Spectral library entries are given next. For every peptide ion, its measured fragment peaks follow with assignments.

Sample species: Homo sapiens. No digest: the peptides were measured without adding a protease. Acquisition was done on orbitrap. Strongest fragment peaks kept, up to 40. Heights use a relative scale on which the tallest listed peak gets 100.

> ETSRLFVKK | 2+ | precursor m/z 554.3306
* peak 84.0815 / 16 "imm K-NH3"
* peak 101.1079 / 1 "imm K"
* peak 120.0811 / 2 "imm F"
* peak 129.1028 / 43 "y1-H2O"
* peak 130.0864 / 11 "y1-NH3"
* peak 147.1131 / 19 "y1"
* peak 185.0935 / 1
* peak 228.1712 / 2
* peak 257.1968 / 2 "y2-H2O"
* peak 275.2081 / 8 "y2"
* peak 374.2771 / 1 "y3"
* peak 474.2303 / 2 "b4"
* peak 481.2791 / 2 "b8++"
* peak 489.8060 / 2 "y8++"
* peak 536.3209 / 2
* peak 536.8179 / 2
* peak 545.8246 / 2 "precursor-NH3++"
* peak 569.3113 / 1 "b5-H2O"
* peak 587.3208 / 2 "b5"
* peak 706.3912 / 2 "a6"
* peak 716.3726 / 4 "b6-H2O"
* peak 731.4638 / 1
* peak 734.3855 / 12 "b6"
* peak 787.4386 / 2
* peak 805.4579 / 16 "a7"
* peak 815.4413 / 6 "b7-H2O"
* peak 832.5006 / 2
* peak 833.4512 / 35 "b7"
* peak 850.4748 / 5
* peak 877.5730 / 2 "y7"
* peak 943.5364 / 5 "b8-H2O"
* peak 961.5497 / 38 "b8"
* peak 979.5573 / 14
* peak 1089.6401 / 21
* peak 1107.6519 / 100 "precursor"
ID confidence: confident, 99%

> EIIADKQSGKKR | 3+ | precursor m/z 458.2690
* peak 102.0552 / 2 "a1"
* peak 129.0663 / 4
* peak 129.1027 / 8
* peak 157.1331 / 1 "internal IA-CO"
* peak 175.1196 / 7 "y1"
* peak 185.1286 / 2 "internal IA"
* peak 197.1288 / 14
* peak 215.1396 / 27 "a2"
* peak 218.4014 / 1
* peak 225.1232 / 2 "b2-H2O"
* peak 243.1353 / 7 "b2"
* peak 244.1290 / 3 "internal DK"
* peak 300.1567 / 2 "internal IAD"
* peak 303.2149 / 3 "y2"
* peak 338.2079 / 3 "b3-H2O"
* peak 443.2267 / 2 "internal ADKQ"
* peak 451.2313 / 3
* peak 488.3301 / 3 "y4"
* peak 500.7831 / 3 "y9-NH3++"
* peak 556.8293 / 2 "y10-H2O++"
* peak 575.3630 / 13 "y5"
* peak 686.3962 / 2 "y6-NH3"
* peak 703.4219 / 15 "y6"
* peak 831.5122 / 26 "y7"
* peak 928.5205 / 2
* peak 946.5391 / 31 "y8"
* peak 999.5555 / 7
* peak 1017.5885 / 97 "y9"
* peak 1113.6470 / 8 "y10-NH3"
* peak 1130.6641 / 100 "y10"
* peak 1243.7529 / 4 "y11"
* peak 1336.7743 / 4
* peak 1354.7803 / 52
ID confidence: confident, 99%

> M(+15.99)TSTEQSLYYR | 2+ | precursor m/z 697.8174
* peak 112.0766 / 4
* peak 113.5938 / 3
* peak 120.0809 / 4
* peak 129.0659 / 9
* peak 157.0976 / 7
* peak 175.1190 / 20 "y1"
* peak 179.0592 / 3
* peak 185.0934 / 12 "b2-CH4SO"
* peak 217.7745 / 17
* peak 221.0964 / 17 "a2"
* peak 239.0946 / 3
* peak 249.0907 / 42 "b2"
* peak 329.7139 / 3
* peak 338.1820 / 12 "y2"
* peak 442.7187 / 4
* peak 501.2459 / 15 "y3"
* peak 515.2339 / 11
* peak 592.3448 / 4
* peak 606.2844 / 5
* peak 614.3237 / 7 "y4"
* peak 639.8245 / 5
* peak 648.8269 / 5
* peak 657.8352 / 5
* peak 680.3163 / 5
* peak 701.3594 / 39 "y5"
* peak 714.6625 / 4
* peak 781.4210 / 19
* peak 812.3903 / 4 "y6-NH3"
* peak 829.4193 / 41 "y6"
* peak 958.4615 / 34 "y7"
* peak 1059.5182 / 42 "y8"
* peak 1110.5220 / 6
* peak 1146.5492 / 68 "y9"
* peak 1147.5365 / 23
* peak 1247.6024 / 6 "y10"
* peak 1257.5806 / 16
* peak 1295.6526 / 72
* peak 1393.6770 / 100
ID confidence: confident, 99%

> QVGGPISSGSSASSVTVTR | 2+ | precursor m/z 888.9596
* peak 175.1188 / 2 "y1"
* peak 183.1496 / 20 "internal PI-CO"
* peak 211.1440 / 1 "internal PI"
* peak 212.1032 / 1 "internal GGP"
* peak 240.1710 / 1
* peak 276.1671 / 8 "y2"
* peak 280.1663 / 2 "internal PIS-H2O"
* peak 297.1558 / 1
* peak 297.1926 / 5
* peak 298.1748 / 3 "internal PIS"
* peak 325.1506 / 14 "b4-NH3"
* peak 375.2365 / 3 "y3"
* peak 394.2095 / 12
* peak 422.2044 / 17 "b5-NH3"
* peak 476.2822 / 12 "y4"
* peak 507.2938 / 36
* peak 535.2888 / 22 "b6-NH3"
* peak 575.3512 / 2 "y5"
* peak 604.3085 / 3
* peak 622.3198 / 10 "b7-NH3"
* peak 662.3848 / 6 "y6"
* peak 691.3402 / 1
* peak 709.3639 / 2
* peak 749.4153 / 10 "y7"
* peak 820.4532 / 8 "y8"
* peak 907.4891 / 12 "y9"
* peak 994.5127 / 8 "y10"
* peak 1051.5408 / 29 "y11"
* peak 1120.5579 / 2 "y12-H2O"
* peak 1138.5728 / 40 "y12"
* peak 1171.5737 / 1
* peak 1189.5825 / 6
* peak 1190.5691 / 2
* peak 1207.5914 / 5 "y13-H2O"
* peak 1225.6083 / 100 "y13"
* peak 1338.6917 / 2 "y14"
* peak 1435.7397 / 8 "y15"
ID confidence: confident, 99%